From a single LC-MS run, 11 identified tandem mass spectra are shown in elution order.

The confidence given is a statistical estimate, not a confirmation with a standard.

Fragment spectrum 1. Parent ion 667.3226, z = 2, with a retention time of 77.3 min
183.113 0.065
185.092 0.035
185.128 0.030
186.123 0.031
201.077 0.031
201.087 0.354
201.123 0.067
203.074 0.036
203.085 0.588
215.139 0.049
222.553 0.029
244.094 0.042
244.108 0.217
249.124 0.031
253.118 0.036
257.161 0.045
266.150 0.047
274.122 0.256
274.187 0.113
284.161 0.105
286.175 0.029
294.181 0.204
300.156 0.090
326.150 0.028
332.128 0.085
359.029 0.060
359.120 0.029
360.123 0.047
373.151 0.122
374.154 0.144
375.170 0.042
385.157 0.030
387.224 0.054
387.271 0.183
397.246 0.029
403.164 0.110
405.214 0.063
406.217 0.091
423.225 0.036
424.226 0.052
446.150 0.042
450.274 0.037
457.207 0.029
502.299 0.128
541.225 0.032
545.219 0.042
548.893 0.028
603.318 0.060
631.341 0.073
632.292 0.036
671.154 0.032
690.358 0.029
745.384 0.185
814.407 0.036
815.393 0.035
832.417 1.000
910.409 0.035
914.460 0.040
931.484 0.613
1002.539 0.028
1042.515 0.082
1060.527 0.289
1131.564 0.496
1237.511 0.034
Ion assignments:
* 274.19 = y2 +VR
* 387.27 = y3 +I
* 502.30 = y4 +D
* 631.34 = y5 +E
* 745.38 = y6 +N
* 832.42 = y7 +S
* 931.48 = y8 +V
* 1060.53 = y9 +E
* 1131.56 = y10 +A
* 203.09 = b2 +AM
* 274.12 = b3 +A
* 403.16 = b4 +E
* 257.16 = y2-NH3
* 814.41 = y7-H2O
* 815.39 = y7-NH3
* 914.46 = y8-NH3
* 1042.52 = y9-H2O
* 385.16 = b4-H2O
* 375.17 = a4
* 201.09 = internal-AE
* 244.09 = internal-NE
* 300.16 = internal-AEV
* 332.13 = internal-MAE
* 359.12 = internal-NED
* 446.15 = internal-SNED
Candidates, best first:
  AMAEVSNEDIVR 0.99
Explained intensity: 69%; Protein match: ATPase AAA-type core domain-containing protein (CT0993, Q8KDQ2); Measured neutral mass: 1332.631 Da

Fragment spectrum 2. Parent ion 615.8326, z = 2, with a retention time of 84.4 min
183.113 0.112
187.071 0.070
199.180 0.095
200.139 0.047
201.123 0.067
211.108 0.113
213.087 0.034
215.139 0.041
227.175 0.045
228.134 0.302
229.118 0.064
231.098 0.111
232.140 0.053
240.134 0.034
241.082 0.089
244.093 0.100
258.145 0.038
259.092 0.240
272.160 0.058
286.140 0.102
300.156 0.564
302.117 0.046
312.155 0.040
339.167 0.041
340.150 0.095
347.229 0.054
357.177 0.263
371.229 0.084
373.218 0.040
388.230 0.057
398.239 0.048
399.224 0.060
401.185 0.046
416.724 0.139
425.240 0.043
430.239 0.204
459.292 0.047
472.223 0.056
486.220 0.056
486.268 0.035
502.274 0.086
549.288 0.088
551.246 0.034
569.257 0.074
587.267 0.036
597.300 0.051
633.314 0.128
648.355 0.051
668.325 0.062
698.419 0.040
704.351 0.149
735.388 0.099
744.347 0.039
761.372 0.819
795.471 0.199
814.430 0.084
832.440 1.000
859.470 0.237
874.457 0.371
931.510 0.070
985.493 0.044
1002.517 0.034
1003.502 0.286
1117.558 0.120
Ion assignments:
* 347.23 = y3 +TVK
* 549.29 = y5 +SD
* 648.36 = y6 +V
* 735.39 = y7 +S
* 832.44 = y8 +P
* 416.72 = y8++
* 931.51 = y9 +V
* 300.16 = b3 +LGE
* 399.22 = b4 +V
* 814.43 = y8-H2O
* 272.16 = a3
* 371.23 = a4
* 286.14 = internal-GEV
* 486.22 = internal-PSVSD
* 587.27 = internal-PSVSDT
Candidates, best first:
  LGEVPSVSDTVK 0.99
Explained intensity: 32%; Protein match: CBS domain protein (CT2000, Q8KAZ8); Measured neutral mass: 1229.651 Da
Probable second peptide in the scan: LNELGAMNGVGR, charge 2, m/z 615.82; its peaks: b2 228.13, y2 232.14, b3 357.18, y4 388.23, y5 502.27, y6 633.31, y7 704.35, y8 761.37, y9 874.46, y10 1003.50

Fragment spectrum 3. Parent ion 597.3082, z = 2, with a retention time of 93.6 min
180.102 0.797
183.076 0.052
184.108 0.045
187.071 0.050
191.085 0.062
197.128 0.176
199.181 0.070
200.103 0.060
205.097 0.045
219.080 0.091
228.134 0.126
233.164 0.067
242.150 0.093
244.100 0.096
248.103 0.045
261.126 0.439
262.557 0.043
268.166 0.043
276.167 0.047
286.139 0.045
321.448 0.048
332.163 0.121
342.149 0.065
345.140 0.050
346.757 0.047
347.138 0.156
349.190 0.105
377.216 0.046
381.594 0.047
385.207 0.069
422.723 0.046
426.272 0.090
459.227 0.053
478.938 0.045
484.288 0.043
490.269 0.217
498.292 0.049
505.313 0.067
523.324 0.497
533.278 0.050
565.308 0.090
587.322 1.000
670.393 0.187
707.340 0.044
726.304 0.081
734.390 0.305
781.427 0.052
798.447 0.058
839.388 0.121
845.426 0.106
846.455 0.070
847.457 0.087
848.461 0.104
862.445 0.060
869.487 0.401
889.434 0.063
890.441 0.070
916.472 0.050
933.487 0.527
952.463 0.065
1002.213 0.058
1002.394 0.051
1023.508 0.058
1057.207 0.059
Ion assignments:
* 490.27 = y4
* 587.32 = y5 +P
* 734.39 = y6 +F
* 862.45 = y7 +Q
* 933.49 = y8 +A
* 261.13 = b2 +IM[Oxidation]
* 332.16 = b3 +A
* 426.27 = y4-CH4SO
* 523.32 = y5-CH4SO
* 670.39 = y6-CH4SO
* 798.45 = y7-CH4SO
* 845.43 = y7-NH3
* 869.49 = y8-CH4SO
* 197.13 = b2-CH4SO
* 268.17 = b3-CH4SO
* 565.31 = precursor-CH4SO++
* 342.15 = internal-PPM[Oxidation]
* 347.14 = internal-M[Oxidation]AQ
Candidates, best first:
  IM[Oxidation]AQFPPM[Oxidation]VK 0.99
Explained intensity: 56%; Protein match: DUF4136 domain-containing protein (CT1519, Q8KCA5); Measured neutral mass: 1192.602 Da

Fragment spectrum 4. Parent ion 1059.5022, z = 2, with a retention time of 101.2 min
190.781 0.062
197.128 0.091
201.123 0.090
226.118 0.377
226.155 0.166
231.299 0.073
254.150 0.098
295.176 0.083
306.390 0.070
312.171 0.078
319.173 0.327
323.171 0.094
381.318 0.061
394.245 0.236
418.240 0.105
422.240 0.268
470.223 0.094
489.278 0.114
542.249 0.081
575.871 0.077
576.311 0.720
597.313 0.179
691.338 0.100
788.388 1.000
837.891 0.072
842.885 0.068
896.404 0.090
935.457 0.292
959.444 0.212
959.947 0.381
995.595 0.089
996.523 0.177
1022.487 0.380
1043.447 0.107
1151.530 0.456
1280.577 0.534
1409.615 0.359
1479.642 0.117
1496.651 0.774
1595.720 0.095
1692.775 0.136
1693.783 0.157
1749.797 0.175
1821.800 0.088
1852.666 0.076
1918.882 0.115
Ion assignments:
* 319.17 = y3 +SGR
* 418.24 = y4 +V
* 489.28 = y5 +A
* 576.31 = y6 +S
* 691.34 = y7 +D
* 788.39 = y8 +P
* 935.46 = y9 +F
* 1022.49 = y10 +S
* 1151.53 = y11 +E
* 1280.58 = y12 +E
* 1409.62 = y13 +E
* 1496.65 = y14 +S
* 1595.72 = y15 +V
* 1692.78 = y16 +P
* 1749.80 = y17 +G
* 959.44 = y19++ +PA
* 201.12 = b2 +TV
* 1479.64 = y14-NH3
* 837.89 = y16-H2O++
* 197.13 = internal-VP
* 226.12 = internal-PAG
* 254.15 = internal-GPV
* 323.17 = internal-PAGP
* 422.24 = internal-PAGPV
* 470.22 = internal-PDSAV
* 542.25 = internal-PVSEE
* 959.95 = y19++ iso1
* 1693.78 = y16 iso1
Candidates, best first:
  TVPAGPVSEEESFPDSAVSGR 0.99
Explained intensity: 80%; Protein match: DUF1997 domain-containing protein (CT2051, Q8KAV0); Measured neutral mass: 2116.990 Da

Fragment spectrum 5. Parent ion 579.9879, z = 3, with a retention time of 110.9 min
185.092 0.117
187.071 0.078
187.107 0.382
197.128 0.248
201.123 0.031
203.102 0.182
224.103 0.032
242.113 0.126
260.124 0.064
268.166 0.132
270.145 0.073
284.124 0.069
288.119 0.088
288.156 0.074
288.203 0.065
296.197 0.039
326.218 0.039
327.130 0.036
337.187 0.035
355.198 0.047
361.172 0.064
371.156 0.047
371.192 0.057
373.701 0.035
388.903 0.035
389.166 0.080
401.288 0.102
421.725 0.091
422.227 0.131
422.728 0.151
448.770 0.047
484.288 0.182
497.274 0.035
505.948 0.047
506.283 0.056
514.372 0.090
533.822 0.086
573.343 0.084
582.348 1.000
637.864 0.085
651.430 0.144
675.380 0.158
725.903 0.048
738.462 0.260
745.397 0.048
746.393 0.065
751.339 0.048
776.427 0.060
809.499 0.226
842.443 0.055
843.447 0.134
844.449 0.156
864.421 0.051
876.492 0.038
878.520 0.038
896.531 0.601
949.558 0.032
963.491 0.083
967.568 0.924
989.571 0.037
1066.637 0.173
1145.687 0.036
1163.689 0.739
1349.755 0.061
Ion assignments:
* 288.20 = y2 +IR
* 401.29 = y3 +L
* 514.37 = y4 +I
* 651.43 = y5 +H
* 326.22 = y5++
* 738.46 = y6 +S
* 809.50 = y7 +A
* 896.53 = y8 +S
* 448.77 = y8++
* 967.57 = y9 +A
* 484.29 = y9++
* 1066.64 = y10 +V
* 533.82 = y10++
* 1163.69 = y11 +P
* 582.35 = y11++
* 1349.76 = y13 +GE
* 675.38 = y13++
* 725.90 = y14++ +T
* 776.43 = y15++ +T
* 187.11 = b2 +SV
* 288.16 = b3 +T
* 878.52 = y8-H2O
* 949.56 = y9-H2O
* 1145.69 = y11-H2O
* 573.34 = y11-H2O++
* 637.86 = y12-H2O++
* 270.15 = b3-H2O
* 371.19 = b4-H2O
* 185.09 = internal-TT-H2O
* 187.07 = internal-GE
* 197.13 = internal-PV
* 201.12 = internal-VT
* 203.10 = internal-TT
* 242.11 = internal-TTG-H2O
* 260.12 = internal-TTG
* 268.17 = internal-PVA
* 284.12 = internal-GEP
* 288.12 = internal-TGE
* 355.20 = internal-PVAS
* 389.17 = internal-TTGE
Candidates, best first:
  SVTTGEPVASASHILIR 0.99
Explained intensity: 82%; Protein match: Peptidyl-prolyl cis-trans isomerase, PpiC-type (CT0203, Q8KFW7); Measured neutral mass: 1736.942 Da

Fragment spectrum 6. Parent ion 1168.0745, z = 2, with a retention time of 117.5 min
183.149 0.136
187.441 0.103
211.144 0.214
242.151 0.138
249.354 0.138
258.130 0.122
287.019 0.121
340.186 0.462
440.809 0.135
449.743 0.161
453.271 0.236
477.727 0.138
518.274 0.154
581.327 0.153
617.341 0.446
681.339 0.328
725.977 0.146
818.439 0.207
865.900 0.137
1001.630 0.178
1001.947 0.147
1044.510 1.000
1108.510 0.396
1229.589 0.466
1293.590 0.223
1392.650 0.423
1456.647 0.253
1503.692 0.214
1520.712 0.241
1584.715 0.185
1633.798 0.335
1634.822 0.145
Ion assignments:
* 518.27 = y4
* 681.34 = y5 +Y
* 1108.51 = y9
* 1293.59 = y11 +GQ
* 1456.65 = y12 +Y
* 1584.72 = y13 +Q
* 617.34 = y5-CH4SO
* 1044.51 = y9-CH4SO
* 1229.59 = y11-CH4SO
* 1392.65 = y12-CH4SO
* 1520.71 = y13-CH4SO
* 1633.80 = y14-CH4SO
Candidates, best first:
  LGQPLELQYGQPQSDYPVM[Oxidation]R 0.90
Explained intensity: 56%; Protein match: DUF541 domain-containing protein (CT1867, Q8KBC2); Measured neutral mass: 2334.134 Da

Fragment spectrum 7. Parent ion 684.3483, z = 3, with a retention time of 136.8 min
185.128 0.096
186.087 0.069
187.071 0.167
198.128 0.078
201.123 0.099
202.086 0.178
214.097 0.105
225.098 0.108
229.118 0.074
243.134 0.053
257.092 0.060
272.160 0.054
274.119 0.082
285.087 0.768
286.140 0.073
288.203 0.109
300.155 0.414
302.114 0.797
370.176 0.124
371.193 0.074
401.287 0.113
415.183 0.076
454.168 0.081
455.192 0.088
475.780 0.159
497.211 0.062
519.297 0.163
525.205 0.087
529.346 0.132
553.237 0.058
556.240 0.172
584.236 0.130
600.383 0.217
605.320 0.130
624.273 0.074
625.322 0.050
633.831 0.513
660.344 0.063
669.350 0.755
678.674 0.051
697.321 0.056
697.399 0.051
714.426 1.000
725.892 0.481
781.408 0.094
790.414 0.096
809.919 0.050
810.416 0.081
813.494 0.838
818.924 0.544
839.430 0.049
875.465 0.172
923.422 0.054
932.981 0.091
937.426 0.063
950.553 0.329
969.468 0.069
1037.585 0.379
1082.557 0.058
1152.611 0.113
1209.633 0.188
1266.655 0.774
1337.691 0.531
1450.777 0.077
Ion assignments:
* 288.20 = y2 +IR
* 401.29 = y3 +I
* 529.35 = y4 +Q
* 600.38 = y5 +A
* 714.43 = y6 +N
* 813.49 = y7 +V
* 950.55 = y8 +H
* 475.78 = y8++
* 1037.59 = y9 +S
* 519.30 = y9++
* 1152.61 = y10 +D
* 1209.63 = y11 +G
* 605.32 = y11++
* 1266.66 = y12 +G
* 633.83 = y12++
* 1337.69 = y13 +A
* 669.35 = y13++
* 1450.78 = y14 +L
* 725.89 = y14++
* 790.41 = y15++ +E
* 818.92 = y16++ +G
* 875.47 = y17++ +I
* 932.98 = y18++ +D
* 302.11 = b2 +WD
* 697.40 = y6-NH3
* 625.32 = y12-NH3++
* 660.34 = y13-H2O++
* 781.41 = y15-H2O++
* 809.92 = y16-H2O++
* 810.42 = y16-NH3++
* 274.12 = a2
* 678.67 = precursor-NH3+++
* 185.13 = internal-LA
* 186.09 = internal-NA
* 187.07 = internal-GE
* 201.12 = internal-DI-CO
* 225.10 = internal-SH
* 229.12 = internal-DI
* 243.13 = internal-EL
* 286.14 = internal-DIG
* 300.16 = internal-IGE
* 371.19 = internal-GELA
* 415.18 = internal-DIGE
Candidates, best first:
  WDIGELAGGDSHVNAQIIR 0.99
Explained intensity: 81%; Protein match: Anthranilate phosphoribosyltransferase (trpD, Q8KC17); Measured neutral mass: 2050.023 Da

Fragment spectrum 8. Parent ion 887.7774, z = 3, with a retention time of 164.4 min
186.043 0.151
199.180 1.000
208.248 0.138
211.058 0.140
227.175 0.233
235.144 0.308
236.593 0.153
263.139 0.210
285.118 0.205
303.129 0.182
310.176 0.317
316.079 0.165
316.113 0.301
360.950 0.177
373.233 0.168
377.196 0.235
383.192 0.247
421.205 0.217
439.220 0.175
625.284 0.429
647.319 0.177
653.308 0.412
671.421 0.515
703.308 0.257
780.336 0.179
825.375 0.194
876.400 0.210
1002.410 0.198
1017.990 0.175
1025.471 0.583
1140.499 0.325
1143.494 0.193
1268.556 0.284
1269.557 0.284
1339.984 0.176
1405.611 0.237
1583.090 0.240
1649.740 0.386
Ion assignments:
* 377.20 = y3 +AMR
* 653.31 = y5 +FE
* 1025.47 = y9
* 1140.50 = y10 +D
* 1268.56 = y11 +Q
* 1405.61 = y12 +H
* 703.31 = y12++
* 1649.74 = y14 +PF
* 825.38 = y14++
* 227.18 = b2 +LI
* 199.18 = a2
* 303.13 = internal-SGSA
* 1269.56 = y11 iso1
Candidates, best first:
  LISGSAVALVTPFHQDGSIDFEAMR 0.90
Explained intensity: 45%; Protein match: 4-hydroxy-tetrahydrodipicolinate synthase (dapA, Q8KC06); Measured neutral mass: 2660.310 Da

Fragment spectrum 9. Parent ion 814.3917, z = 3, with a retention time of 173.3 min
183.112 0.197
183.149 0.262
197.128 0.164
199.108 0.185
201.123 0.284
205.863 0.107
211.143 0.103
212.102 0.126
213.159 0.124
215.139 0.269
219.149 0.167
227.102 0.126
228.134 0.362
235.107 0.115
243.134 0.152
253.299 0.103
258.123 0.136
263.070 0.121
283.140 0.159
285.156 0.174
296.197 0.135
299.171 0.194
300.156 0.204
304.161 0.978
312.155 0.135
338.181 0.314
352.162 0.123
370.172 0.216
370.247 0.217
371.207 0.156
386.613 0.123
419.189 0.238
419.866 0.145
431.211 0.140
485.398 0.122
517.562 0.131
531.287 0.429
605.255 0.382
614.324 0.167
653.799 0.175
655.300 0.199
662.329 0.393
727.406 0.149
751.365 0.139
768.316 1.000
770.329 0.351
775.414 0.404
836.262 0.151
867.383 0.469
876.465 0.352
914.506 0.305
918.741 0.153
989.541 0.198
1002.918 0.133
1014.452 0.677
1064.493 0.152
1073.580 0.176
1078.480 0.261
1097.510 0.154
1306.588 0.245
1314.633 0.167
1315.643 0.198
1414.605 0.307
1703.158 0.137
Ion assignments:
* 304.16 = y2 +ER
* 419.19 = y3 +D
* 605.26 = y5 +AD
* 768.32 = y6 +Y
* 867.38 = y7 +V
* 1014.45 = y8 +F
* 1414.61 = y12
* 228.13 = b3 +GVA
* 285.16 = b4 +G
* 1314.63 = b14
* 283.14 = internal-PAN
* 370.17 = internal-PANS
* 1315.64 = b14 iso1
Candidates, best first:
  GVAGIFPANSIGDDIFVYADDER 0.90
Explained intensity: 35%; Protein match: Methionine synthase (metH, Q8KBD1); Measured neutral mass: 2440.153 Da
Probable second peptide in the scan: ISHLGYYDELDM[Oxidation]LTLMGGLER, charge 3, m/z 814.73; its peaks: b2 201.12, b3 338.18, y5 531.29, y6 662.33, y7 775.41, y8 876.47, y9 989.54, b9 1078.48, b11 1306.59

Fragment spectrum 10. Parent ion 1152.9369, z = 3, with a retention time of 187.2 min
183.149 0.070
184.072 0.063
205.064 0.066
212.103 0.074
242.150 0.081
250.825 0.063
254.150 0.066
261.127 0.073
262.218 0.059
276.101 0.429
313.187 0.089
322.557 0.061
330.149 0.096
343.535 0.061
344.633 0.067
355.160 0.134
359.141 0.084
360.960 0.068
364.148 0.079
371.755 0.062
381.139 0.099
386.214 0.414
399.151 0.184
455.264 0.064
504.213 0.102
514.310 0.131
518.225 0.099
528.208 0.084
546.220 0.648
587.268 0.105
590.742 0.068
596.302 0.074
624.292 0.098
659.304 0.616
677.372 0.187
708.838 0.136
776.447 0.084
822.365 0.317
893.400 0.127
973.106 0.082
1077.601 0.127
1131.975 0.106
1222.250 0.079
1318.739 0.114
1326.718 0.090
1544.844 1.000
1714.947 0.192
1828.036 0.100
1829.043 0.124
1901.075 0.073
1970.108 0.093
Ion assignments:
* 386.21 = y4
* 514.31 = y5 +K
* 677.37 = y6 +Y
* 776.45 = y7 +V
* 1077.60 = y10 +STL
* 1318.74 = y12 +QI
* 1544.84 = y14 +PE
* 1714.95 = y16 +GI
* 1828.04 = y17 +L
* 1970.11 = y19 +AA
* 276.10 = b3 +AGM[Oxidation]
* 504.21 = b5 +ID
* 212.10 = b3-CH4SO
* 596.30 = b7-CH4SO
* 242.15 = internal-AVA
* 313.19 = internal-AVAA
* 355.16 = internal-PEQ
* 1829.04 = y17 iso1
Candidates, best first:
  AGM[Oxidation]IDGVTAEDVAVAAAALGIPEQISTLVYKPGGR 0.90
Explained intensity: 46%; Protein match: Peptidase, M16 family (CT1932, Q8KB59); Measured neutral mass: 3455.789 Da

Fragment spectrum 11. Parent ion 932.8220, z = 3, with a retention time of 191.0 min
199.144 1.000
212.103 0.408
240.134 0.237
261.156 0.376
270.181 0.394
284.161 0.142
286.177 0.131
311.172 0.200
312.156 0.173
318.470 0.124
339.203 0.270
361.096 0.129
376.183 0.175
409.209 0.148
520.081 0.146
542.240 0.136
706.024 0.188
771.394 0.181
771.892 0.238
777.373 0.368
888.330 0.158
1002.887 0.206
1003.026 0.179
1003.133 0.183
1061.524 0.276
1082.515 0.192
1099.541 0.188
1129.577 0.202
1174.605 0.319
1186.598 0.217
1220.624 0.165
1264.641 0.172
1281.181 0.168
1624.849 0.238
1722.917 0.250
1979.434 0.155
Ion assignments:
* 261.16 = y2 +NK
* 376.18 = y3 +D
* 777.37 = y7
* 1061.52 = y10 +NGI
* 1174.61 = y11 +L
* 1722.92 = y16
* 1220.62 = y23++
* 199.14 = b2 +VV
* 270.18 = b3 +A
* 339.20 = b4-H2O
Candidates, best first:
  VVASALDSMTVVAHQILNGISNSIDNK 0.90
Explained intensity: 43%; Protein match: Uncharacterized protein (CT0310, Q8KFL6); Measured neutral mass: 2795.444 Da

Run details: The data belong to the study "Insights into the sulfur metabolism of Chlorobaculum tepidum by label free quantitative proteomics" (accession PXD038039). This one is from Chlorobaculum tepidum TLS. Sample details: material: whole cell lysate; time: 40 hours post incubation. The protease here was trypsin. Acquired with HCD fragmentation.